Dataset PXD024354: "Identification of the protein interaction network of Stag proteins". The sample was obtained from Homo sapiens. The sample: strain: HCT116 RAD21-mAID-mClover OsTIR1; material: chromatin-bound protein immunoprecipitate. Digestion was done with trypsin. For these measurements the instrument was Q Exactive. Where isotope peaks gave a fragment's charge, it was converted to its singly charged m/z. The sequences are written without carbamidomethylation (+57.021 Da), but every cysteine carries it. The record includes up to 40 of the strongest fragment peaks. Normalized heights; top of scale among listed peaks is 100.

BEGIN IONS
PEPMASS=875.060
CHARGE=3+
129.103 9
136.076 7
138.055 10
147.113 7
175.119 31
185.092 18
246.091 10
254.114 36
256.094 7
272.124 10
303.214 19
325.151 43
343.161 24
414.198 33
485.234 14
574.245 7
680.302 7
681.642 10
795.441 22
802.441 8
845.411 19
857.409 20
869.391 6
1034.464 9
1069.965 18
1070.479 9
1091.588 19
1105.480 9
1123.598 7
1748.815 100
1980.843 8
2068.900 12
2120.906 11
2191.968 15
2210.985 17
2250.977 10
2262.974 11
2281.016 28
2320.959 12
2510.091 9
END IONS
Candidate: unassigned
Neutral mass: 2622.158 Da